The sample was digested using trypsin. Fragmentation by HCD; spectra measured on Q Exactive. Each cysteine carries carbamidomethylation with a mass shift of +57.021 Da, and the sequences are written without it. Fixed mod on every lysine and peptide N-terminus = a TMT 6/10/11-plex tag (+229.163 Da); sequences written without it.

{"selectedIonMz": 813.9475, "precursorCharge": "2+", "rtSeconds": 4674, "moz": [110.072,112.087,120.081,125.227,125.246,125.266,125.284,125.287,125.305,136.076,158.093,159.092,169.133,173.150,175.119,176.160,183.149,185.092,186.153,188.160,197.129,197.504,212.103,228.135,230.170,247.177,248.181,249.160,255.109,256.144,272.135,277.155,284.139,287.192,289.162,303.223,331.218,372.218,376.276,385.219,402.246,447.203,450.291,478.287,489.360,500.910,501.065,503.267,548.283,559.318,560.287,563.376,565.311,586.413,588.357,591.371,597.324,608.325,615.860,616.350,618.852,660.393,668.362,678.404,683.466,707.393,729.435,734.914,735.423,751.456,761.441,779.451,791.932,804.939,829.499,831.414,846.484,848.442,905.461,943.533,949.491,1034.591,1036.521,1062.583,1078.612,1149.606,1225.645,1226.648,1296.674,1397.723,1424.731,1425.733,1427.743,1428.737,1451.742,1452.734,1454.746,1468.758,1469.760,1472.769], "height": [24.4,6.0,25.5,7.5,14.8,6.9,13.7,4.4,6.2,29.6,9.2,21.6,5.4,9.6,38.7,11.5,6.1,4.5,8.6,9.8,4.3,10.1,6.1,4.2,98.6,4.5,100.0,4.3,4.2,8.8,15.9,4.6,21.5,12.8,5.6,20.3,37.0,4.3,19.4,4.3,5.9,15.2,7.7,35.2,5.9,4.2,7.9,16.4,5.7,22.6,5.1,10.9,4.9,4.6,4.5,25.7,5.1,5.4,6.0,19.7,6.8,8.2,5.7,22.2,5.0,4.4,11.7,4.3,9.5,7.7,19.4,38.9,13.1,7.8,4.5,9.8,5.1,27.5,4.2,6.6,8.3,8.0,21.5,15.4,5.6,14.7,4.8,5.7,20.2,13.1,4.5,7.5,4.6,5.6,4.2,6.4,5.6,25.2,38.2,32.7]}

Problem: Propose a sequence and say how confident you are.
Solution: TFLSTPWYLNR
Match confidence: 99%

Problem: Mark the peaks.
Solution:
- y1+, 175.119
- y2+, 289.162
- y3+, 402.246
- y4+, 565.311
- y6+, 848.442
- y7+, 949.491
- y8+, 1036.521
- y9+, 1149.606
- y10+, 1296.674
- b1+, 331.218
- b2+, 478.287
- b3+, 591.371
- b4+, 678.404
- b5+, 779.451
- b7+, 1062.583
- b8+, 1225.645
- y1-NH3+, 158.093
- y2-NH3+, 272.135
- y3-NH3+, 385.219
- y4-NH3+, 548.283
- y6-NH3+, 831.414
- b4-H2O+, 660.393
- b5-H2O+, 761.441
- a1+, 303.223
- a2+, 450.291
- a3+, 563.376
- a5+, 751.456
- a7+, 1034.591
- prec-H2O++, 804.939
- internal PWY, 447.203
- internal PWYL, 560.287
- imm. R-NH3, 112.087
- imm. F, 120.081
- imm. Y, 136.076
- imm. W, 159.092
- cleaved tag, 230.170
- b8+ M+1, 1226.648

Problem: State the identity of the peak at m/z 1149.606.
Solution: m/z 1149.606 is assigned as y9+, that is, the last 9 residues (LSTPWYLNR), charge 1+.